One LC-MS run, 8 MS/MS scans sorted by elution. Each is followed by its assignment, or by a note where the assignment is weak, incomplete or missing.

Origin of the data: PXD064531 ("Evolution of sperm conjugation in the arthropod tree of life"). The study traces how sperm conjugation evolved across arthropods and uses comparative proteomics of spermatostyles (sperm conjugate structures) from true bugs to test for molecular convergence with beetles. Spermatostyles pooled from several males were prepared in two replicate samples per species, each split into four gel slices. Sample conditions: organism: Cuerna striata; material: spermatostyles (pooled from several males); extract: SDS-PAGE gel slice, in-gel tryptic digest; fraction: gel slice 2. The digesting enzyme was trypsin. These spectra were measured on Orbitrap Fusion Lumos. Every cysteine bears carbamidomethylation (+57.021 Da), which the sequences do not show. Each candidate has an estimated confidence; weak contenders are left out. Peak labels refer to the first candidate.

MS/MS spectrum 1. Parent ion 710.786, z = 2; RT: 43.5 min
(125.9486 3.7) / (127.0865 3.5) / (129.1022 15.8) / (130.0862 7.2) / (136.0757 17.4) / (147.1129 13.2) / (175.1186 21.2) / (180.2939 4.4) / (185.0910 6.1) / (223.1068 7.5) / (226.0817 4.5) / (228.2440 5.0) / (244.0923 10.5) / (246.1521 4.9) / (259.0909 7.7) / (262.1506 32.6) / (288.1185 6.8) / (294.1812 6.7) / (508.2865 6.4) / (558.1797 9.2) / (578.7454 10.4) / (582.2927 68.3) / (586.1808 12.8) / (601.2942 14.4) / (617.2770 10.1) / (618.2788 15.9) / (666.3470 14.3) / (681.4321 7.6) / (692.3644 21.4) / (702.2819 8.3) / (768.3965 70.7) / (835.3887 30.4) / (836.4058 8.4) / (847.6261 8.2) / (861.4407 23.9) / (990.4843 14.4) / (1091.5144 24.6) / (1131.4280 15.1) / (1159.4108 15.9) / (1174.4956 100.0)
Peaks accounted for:
- 175.1186: y1
- 262.1506: y2
- 835.3887: y7
- 1174.4956: y10
- 586.1808: b5
- 1159.4108: b10
- 578.7454: y10-H2O++
- 558.1797: a5
- 1131.4280: a10
- 702.2819: prec-NH3++
- 136.0757: Imm-Y
Candidates, best first:
- MDSTEPPYSESR and a sodium ion in place of a proton (+21.982 Da), position not fixed by the fragments - outside chance

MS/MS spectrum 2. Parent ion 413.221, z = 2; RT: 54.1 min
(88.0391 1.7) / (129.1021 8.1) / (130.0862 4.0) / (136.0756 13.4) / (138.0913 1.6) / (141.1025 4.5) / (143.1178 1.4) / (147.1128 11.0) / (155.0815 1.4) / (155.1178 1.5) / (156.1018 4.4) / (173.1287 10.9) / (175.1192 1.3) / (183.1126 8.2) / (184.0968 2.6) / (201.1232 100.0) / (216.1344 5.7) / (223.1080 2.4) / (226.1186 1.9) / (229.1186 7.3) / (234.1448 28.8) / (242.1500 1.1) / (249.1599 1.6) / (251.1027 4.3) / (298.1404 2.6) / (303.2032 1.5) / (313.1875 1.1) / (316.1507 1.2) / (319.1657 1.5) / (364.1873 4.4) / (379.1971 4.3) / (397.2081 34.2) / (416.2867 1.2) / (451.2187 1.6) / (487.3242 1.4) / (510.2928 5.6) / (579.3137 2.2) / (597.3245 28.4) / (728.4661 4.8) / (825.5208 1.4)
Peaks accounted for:
- 147.1128: y1
- 234.1448: y2
- 397.2081: y3
- 510.2928: y4
- 597.3245: y5
- 229.1186: b2
- 316.1507: b3
- 129.1021: y1-H2O
- 130.0862: y1-NH3
- 216.1344: y2-H2O
- 379.1971: y3-H2O
- 579.3137: y5-H2O
- 298.1404: b3-H2O
- 88.0391: a1
- 201.1232: a2
- 223.1080: YS-CO internal
- 251.1027: YS internal
- 364.1873: SIY internal
- 451.2187: SIYS internal
- 136.0756: Imm-Y
Candidates, best first:
- DLSIYSK - secure
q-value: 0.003; Residues the ladder does not order: D1-L2

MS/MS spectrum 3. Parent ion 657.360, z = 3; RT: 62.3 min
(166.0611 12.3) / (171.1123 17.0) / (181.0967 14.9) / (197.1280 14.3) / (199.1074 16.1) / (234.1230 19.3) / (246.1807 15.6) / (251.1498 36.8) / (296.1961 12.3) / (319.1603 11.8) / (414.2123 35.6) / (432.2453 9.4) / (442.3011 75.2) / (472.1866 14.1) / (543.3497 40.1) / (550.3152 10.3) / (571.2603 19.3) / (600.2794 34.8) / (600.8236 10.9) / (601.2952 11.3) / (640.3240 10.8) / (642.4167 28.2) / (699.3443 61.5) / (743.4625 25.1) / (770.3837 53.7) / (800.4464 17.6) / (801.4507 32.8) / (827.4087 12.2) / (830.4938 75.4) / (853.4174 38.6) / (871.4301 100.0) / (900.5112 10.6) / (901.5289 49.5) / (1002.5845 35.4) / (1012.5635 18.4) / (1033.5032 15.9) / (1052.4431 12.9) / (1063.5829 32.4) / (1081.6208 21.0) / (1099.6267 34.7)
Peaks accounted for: no assignments
Candidates, best first: not identified

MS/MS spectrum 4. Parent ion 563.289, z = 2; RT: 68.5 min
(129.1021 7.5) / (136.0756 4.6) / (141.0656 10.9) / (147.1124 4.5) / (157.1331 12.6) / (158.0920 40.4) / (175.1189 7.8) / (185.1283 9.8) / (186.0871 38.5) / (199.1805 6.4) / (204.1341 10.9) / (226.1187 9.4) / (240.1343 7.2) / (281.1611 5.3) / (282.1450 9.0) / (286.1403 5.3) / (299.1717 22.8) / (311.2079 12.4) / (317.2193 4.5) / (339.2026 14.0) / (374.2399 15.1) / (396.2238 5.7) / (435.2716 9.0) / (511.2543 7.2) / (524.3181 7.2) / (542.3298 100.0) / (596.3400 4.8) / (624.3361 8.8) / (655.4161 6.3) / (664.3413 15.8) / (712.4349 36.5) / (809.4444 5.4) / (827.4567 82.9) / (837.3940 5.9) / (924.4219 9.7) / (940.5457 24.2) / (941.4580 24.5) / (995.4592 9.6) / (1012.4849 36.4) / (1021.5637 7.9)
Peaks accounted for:
- 175.1189: y1
- 435.2716: y3
- 664.3413: y5
- 1012.4849: y8
- 185.1283: b2
- 299.1717: b3
- 158.0920: y1-NH3
- 924.4219: y7-NH3
- 995.4592: y8-NH3
- 281.1611: b3-H2O
- 282.1450: b3-NH3
- 157.1331: a2
- 136.0756: Imm-Y
Candidates, best first:
- IANYNDFIR - secure
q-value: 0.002; Residues the ladder does not order: N5-D6, F7-I8

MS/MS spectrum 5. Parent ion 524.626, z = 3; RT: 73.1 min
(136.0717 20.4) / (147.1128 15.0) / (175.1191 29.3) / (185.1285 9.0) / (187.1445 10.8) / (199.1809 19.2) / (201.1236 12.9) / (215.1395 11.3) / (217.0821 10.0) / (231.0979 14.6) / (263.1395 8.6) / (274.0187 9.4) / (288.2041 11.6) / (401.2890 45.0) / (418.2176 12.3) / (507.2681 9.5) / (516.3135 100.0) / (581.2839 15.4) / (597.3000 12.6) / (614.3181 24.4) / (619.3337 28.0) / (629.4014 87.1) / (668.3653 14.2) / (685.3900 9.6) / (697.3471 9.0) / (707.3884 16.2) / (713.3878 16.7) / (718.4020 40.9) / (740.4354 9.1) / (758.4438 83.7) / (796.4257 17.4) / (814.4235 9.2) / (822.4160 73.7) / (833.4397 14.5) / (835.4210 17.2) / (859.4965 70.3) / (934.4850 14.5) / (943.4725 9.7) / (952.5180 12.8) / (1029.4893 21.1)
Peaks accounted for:
- 175.1191: y1
- 288.2041: y2
- 401.2890: y3
- 516.3135: y4
- 629.4014: y5
- 758.4438: y6
- 859.4965: y7
- 614.3181: b5
- 713.3878: b6
- 814.4235: b7
- 943.4725: b8
- 740.4354: y6-H2O
- 796.4257: b7-H2O
- 685.3900: a6
- 201.1236: VT internal
- 231.0979: TE internal
Candidates, best first:
- VKQ(+0.98)EQVTELDLLR - uncertain
- VKQEQ(+0.98)VTELDLLR - uncertain

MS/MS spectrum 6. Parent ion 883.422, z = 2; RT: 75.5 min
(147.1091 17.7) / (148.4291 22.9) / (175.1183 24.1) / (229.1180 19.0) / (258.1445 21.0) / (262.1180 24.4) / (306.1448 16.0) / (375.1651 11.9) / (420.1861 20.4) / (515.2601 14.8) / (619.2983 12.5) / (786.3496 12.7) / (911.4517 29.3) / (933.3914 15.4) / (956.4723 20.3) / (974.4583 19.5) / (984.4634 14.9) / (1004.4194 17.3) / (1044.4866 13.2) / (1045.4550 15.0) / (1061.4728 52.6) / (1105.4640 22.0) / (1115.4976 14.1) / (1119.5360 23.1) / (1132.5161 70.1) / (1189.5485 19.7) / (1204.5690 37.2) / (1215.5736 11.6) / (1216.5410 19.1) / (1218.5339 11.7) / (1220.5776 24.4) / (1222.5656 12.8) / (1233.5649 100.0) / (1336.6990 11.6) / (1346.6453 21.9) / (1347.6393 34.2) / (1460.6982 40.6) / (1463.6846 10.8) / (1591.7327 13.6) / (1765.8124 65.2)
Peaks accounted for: no assignments
Candidates, best first: not identified

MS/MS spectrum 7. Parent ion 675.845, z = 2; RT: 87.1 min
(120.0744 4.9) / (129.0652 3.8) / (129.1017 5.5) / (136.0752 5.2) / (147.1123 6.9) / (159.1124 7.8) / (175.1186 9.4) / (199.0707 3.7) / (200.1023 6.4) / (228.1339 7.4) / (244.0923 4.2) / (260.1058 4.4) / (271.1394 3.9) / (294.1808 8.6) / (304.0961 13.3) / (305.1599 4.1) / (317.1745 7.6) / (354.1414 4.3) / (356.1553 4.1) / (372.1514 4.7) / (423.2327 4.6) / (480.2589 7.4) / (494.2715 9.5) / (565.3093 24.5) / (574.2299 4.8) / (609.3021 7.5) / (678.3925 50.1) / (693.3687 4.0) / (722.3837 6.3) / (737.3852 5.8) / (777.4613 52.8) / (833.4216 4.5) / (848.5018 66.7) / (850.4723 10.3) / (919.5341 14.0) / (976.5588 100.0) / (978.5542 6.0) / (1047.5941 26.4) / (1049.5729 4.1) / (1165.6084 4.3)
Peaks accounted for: no assignments
Candidates, best first: none found

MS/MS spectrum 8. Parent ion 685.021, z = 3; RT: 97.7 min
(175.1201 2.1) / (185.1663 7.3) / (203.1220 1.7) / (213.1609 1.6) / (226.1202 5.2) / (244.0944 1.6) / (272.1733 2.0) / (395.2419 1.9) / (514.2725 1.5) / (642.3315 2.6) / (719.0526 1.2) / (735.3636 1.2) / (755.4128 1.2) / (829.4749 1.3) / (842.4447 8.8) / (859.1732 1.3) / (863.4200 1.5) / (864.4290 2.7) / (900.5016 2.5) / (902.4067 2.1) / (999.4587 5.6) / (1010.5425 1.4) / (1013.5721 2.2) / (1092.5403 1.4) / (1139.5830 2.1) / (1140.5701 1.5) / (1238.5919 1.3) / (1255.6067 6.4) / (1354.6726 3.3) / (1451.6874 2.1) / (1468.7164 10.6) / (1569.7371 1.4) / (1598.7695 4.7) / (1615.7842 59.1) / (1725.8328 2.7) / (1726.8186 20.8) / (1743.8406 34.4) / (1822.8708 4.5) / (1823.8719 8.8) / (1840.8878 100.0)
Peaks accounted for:
- 175.1201: y1
- 272.1733: y2
- 514.2725: y4
- 642.3315: y5
- 755.4128: y6
- 842.4447: y7
- 1092.5403: y9
- 1255.6067: y10
- 1354.6726: y11
- 1468.7164: y12
- 1615.7842: y13
- 1743.8406: y14
- 1840.8878: y15
- 213.1609: b2
- 1451.6874: y12-NH3
- 1598.7695: y13-NH3
- 1725.8328: y14-H2O
- 1726.8186: y14-NH3
- 863.4200: y14-H2O++
- 1822.8708: y15-H2O
- 1823.8719: y15-NH3
- 185.1663: a2
- 226.1202: PQ internal
Candidates, best first:
- VLPQFNVYLDSLQQNPR with a sodium ion in place of a proton (+21.982 Da); the site is not settled - probable